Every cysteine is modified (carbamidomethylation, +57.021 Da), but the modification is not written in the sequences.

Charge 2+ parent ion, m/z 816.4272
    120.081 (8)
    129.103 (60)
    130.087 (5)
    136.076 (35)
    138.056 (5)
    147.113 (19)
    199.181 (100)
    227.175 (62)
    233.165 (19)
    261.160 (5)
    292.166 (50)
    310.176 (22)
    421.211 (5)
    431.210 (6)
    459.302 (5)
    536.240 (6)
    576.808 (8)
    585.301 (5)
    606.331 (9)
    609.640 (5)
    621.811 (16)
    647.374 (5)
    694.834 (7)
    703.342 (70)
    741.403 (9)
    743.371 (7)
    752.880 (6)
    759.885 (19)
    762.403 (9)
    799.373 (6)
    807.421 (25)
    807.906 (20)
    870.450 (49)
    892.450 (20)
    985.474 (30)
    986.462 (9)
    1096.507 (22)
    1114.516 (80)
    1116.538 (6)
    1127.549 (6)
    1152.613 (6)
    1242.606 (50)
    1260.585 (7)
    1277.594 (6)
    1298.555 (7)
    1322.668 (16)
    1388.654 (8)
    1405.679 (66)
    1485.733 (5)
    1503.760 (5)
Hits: {"IIYKEN[Deamidated]ERFQYK": "almost certain"}
Molecular formula: C76H114N18O22
Matched intensity: 85%
Bonds covered: 10 of 11
Protein match: Complement factor H (CFH, P08603)
Protein positions: 225-236
Precursor neutral mass: 1630.840 Da
Fragment ions: 147.113: y1 +K; 310.176: y2 +Y; 585.301: y4 +FQ; 741.403: y5 +R; 870.450: y6 +E; 985.474: y7 +N[Deamidated]; 1114.516: y8 +E; 1242.606: y9 +K; 621.811: y9++; 1405.679: y10 +Y; 703.342: y10++; 759.885: y11++ +I; 227.175: b2 +II; 647.374: b5 +YKE; 762.403: b6 +N[Deamidated]; 1322.668: b10; 1485.733: b11 +Y; 743.371: b11++; 129.103: y1-H2O; 130.087: y1-NH3; 292.166: y2-H2O; 421.211: y3-NH3; 1096.507: y8-H2O; 1388.654: y10-NH3; 694.834: y10-NH3++; 199.181: a2; 807.421: precursor-H2O++; 807.906: precursor-NH3++; 120.081: imm. F; 136.076: imm. Y

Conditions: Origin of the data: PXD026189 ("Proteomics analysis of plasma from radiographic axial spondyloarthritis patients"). In terms of species, the sample is from Homo sapiens. Protein digestion was performed with trypsin. Tandem mass spectra were obtained on Q Exactive HF.